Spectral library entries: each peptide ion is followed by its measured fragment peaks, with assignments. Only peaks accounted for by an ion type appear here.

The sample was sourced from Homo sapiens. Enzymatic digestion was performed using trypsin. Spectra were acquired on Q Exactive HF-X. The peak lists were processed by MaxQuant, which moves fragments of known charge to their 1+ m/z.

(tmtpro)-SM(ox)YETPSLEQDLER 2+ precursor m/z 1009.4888
{158.093, 83} = y1-NH3
{175.119, 920} = y1
{304.162, 68} = y2
{305.214, 281} = tag ion
{364.252, 182} = a1
{392.247, 416} = b1
{417.246, 767} = y3
{475.285, 145} = b2-CH4SO
{532.273, 89} = y4
{539.284, 81} = b2
{638.348, 126} = b3-CH4SO
{660.331, 295} = y5
{670.305, 135} = PSLEQD internal
{767.391, 321} = b4-CH4SO
{789.374, 84} = y6
{831.388, 151} = b4
{868.438, 350} = b5-CH4SO
{902.459, 106} = y7
{932.437, 179} = b5
{1069.521, 92} = y9-NH3
{1086.543, 999} = y9
{1170.568, 94} = y10-NH3
{1187.591, 483} = y10
{1479.695, 298} = y12
{1562.734, 255} = y13-CH4SO
Match probability: 0.99

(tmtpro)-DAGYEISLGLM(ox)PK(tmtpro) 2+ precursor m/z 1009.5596
{136.076, 29} = immonium Y
{305.214, 164} = tag ion
{392.250, 45} = a1
{420.242, 395} = b1
{451.321, 200} = y1
{491.279, 108} = b2
{548.303, 120} = b3
{548.374, 999} = y2
{631.411, 276} = y3-CH4SO
{683.370, 136} = a4
{695.410, 74} = y3
{711.364, 194} = b4
{744.496, 52} = y4-CH4SO
{801.517, 188} = y5-CH4SO
{812.414, 80} = a5
{840.407, 565} = b5
{865.516, 77} = y5
{914.600, 77} = y6-CH4SO
{925.497, 64} = a6
{953.491, 327} = b6
{978.599, 27} = y6
{1001.633, 115} = y7-CH4SO
{1012.529, 32} = a7
{1022.514, 147} = b7-H2O
{1040.523, 231} = b7
{1065.633, 42} = y7
{1114.717, 39} = y8-CH4SO
{1125.616, 35} = a8
{1135.598, 128} = b8-H2O
{1153.607, 105} = b8
{1210.630, 299} = b9
{1295.717, 69} = a10
{1323.714, 218} = b10
{1406.748, 109} = b11-CH4SO
Match probability: 0.99